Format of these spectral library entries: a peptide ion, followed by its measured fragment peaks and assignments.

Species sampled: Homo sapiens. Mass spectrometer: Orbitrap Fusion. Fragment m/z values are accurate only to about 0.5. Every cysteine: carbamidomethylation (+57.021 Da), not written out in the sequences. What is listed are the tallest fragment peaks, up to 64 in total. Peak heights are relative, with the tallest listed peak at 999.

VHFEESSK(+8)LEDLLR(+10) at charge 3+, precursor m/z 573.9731
164.10 126
166.05 582
167.08 121
185.14 365 y1
199.14 74
209.15 304 a2
215.12 74
220.11 453
221.13 84
224.14 141
237.14 999 b2
238.13 132
249.08 271
257.12 138 b4^2+
277.09 314
280.18 71 y2-18
285.12 190
298.18 80 y2
384.23 250 b3
385.21 71 b3 13C
406.20 94
411.28 489 y3
412.27 85 y3 13C
452.91 185 y7^2+
474.95 130 b12^3+
483.81 97
513.31 78 b4
526.37 450 y4
527.32 112 y4 13C
535.17 109
540.09 170 y9^2+
541.28 769 y13^3+
543.27 104
562.37 89
595.45 130 y10-18^2+
604.53 199 y10^2+
637.41 110 y5-18
642.22 110 b5
655.39 872 y5
656.36 329 y5 13C
657.34 76
659.93 168 y11-18^2+
669.03 281 y11^2+
670.12 74
699.19 107
717.34 94
733.56 101 y12-18^2+
742.59 679 y12^2+
743.47 198
767.74 87
768.52 911 y6 or b13^2+
769.48 396
770.44 153
780.39 83
811.55 145
904.56 205 y7
905.58 97 y7 13C
991.66 207 y8
992.65 112 y8 13C
1078.61 301 y9
1079.61 130 y9 13C
1189.64 80 y10-18
1207.63 211 y10
1208.64 129 y10 13C
P(correct): 0.99

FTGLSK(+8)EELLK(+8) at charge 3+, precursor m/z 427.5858
120.18 999 imm(F)
121.12 75
131.12 20
136.14 43
137.16 348 y1-18
141.17 18
143.11 143
144.13 15
155.14 155 y1
159.09 124
169.09 15
171.13 34
176.13 274
177.11 36
185.12 25
186.11 33
187.16 26
201.12 23
203.15 16
206.18 19
207.12 21
221.12 113 a2
224.13 59
231.10 18
243.17 15
249.12 24 b2
250.15 20
259.07 32
268.18 66 y2
272.16 17
288.08 16
335.23 15
353.19 24
354.13 19
359.20 14
372.17 33
381.31 29 y3
388.38 15
431.62 31
432.42 17
458.24 17
482.23 25
488.45 22 y8^2+
492.34 14
508.32 18
510.35 31 y4
516.96 34 y9^2+
567.40 42 y10^2+
577.30 22
595.34 46
621.33 57 y5-18
639.36 62 y5
640.35 22 y5 13C
652.31 23
680.38 15
690.34 20
708.35 74
753.34 25 b7-18
757.30 16
765.41 19
775.44 33 y6
862.47 105 y7
863.48 35 y7 13C
866.44 18
P(correct): 0.99

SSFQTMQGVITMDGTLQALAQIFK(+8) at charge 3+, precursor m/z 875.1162
175.01 332 b2
185.06 487
187.10 343
200.14 299
201.09 503
213.17 347
227.17 285
242.14 317
243.12 575
258.07 281
288.12 977
302.18 579 y2
313.21 540
341.22 282
359.23 359
389.24 292
401.12 277
415.40 478 y3
450.02 313
464.31 315
478.31 333
484.26 368
488.24 328
489.27 326
516.26 303
525.40 341
526.24 296
601.28 303
614.37 999 y5
615.36 311 y5 13C
616.38 304
647.29 279 b12-18^2+
653.10 335
664.38 305
682.39 319 b6
698.51 323
704.38 293
727.49 487 y6
738.54 323
750.54 284
798.48 664 y7
799.46 636
811.45 554
818.60 358
835.49 567
857.91 290
893.22 403
909.58 509
926.61 899 y8
927.62 681 y8 13C
938.34 327
948.58 414
949.55 308
953.57 310
966.45 355 b9
1039.64 747 y9
1040.67 435 y9 13C
1044.40 300
1075.59 454
1076.57 413
1155.02 432
1155.82 380
1198.72 349
1312.62 411 y12
P(correct): 0.99

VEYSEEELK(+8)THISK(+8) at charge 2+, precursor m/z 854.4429
155.17 146 y1
201.10 595 a2
217.13 140
223.14 154
224.14 159 y2-18
229.10 999 b2
230.08 121
242.15 681 y2
251.06 247
265.14 105
327.18 119
352.25 108
355.24 243 y3
362.16 145
392.21 166 b3
448.22 184
488.26 171
492.24 299 y4
513.20 99
593.38 363 y5
601.43 110
606.04 117
615.68 104
658.93 317 y11^2+
663.43 139
677.50 111 b11^2+
711.44 106 y6-18
720.02 97
729.40 308 y6
730.53 111 y6 13C
731.51 140 y12-18^2+
740.44 683 y12^2+
788.43 194
796.32 105
804.80 169 y13^2+
805.42 126
836.53 175
842.49 262 y7
845.68 243 parent-18^2+
859.44 131
971.55 371 y8
972.56 112 y8 13C
988.44 110
1075.45 167
1082.51 132
1100.58 346 y9
1101.62 173 y9 13C
1125.52 96
1211.56 120
1216.48 96 b10
1229.60 301 y10
1230.57 141 y10 13C
1239.56 100
1249.57 182
1250.58 98
1259.62 117
1260.58 114
1311.55 123
1316.63 547 y11
1317.63 318 y11 13C
1466.68 112 b12
1467.65 99 b12 13C
1479.72 322 y12
1480.64 220 y12 13C
P(correct): 0.99

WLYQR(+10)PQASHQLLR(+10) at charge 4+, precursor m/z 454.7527
155.07 162
159.02 901 imm(W)
160.00 138
167.06 162 y1-18
170.00 999
171.06 174
173.13 87
181.03 84
185.11 574 y1
187.06 240
197.10 110
200.07 261
201.08 155
226.11 103
227.09 106
242.13 84
249.11 210
255.13 333
261.15 155
272.15 324 a2
277.14 98
280.09 135
283.13 90
298.16 250 y2
321.14 81
338.50 158
405.95 81
411.27 359 y3
412.21 111 y3 13C
446.30 130
451.93 129
458.14 154
466.99 80
475.86 116
500.54 121
506.34 281
520.23 85
521.39 162 y9-18^2+ or y4-18
522.28 156
530.48 137 y9^2+
539.31 621 y4
540.32 150 y4 13C
544.41 98
553.55 123
563.22 83 a4
571.59 80
591.44 108
604.34 82
606.63 133
607.37 209
613.61 202 y10^2+
660.24 83
668.47 212
676.42 212 y5
677.53 495 y11^2+
678.35 201
750.30 96
759.04 645 y12^2+
760.06 186
763.41 158 y6
834.45 99 y7
841.41 116
954.48 101
1059.57 128 y9
P(correct): 0.99

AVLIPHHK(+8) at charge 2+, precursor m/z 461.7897
102.18 326
110.14 475 imm(H)
115.12 222
120.16 420
127.12 107
129.13 326
130.12 153
136.09 208
137.14 388 y1-18
143.16 999 a2
144.07 114
147.05 118
155.08 125 y1
156.05 111
158.10 97
159.05 105
167.06 114
171.09 613 b2
173.06 194
175.09 203
185.16 398
187.11 157
199.16 346
213.15 93
215.19 105
217.06 157
227.02 175
235.14 412
239.15 143
245.12 105
262.13 115
274.12 287 y2-18
275.09 195
284.16 310 b3
285.12 94
292.16 619 y2
301.44 105
341.08 96
358.93 165
372.19 288
390.22 117
395.15 96
401.25 145
419.25 207
429.23 348 y3
434.34 121
439.21 161
441.36 102
482.36 95
508.25 164
519.35 96
520.23 94
525.19 130
526.31 884 y4
527.26 224 y4 13C
534.29 117
542.59 95
602.25 127
608.37 121
621.34 110
639.36 172 y5
649.30 143
752.39 197 y6
753.41 97 y6 13C
P(correct): 0.99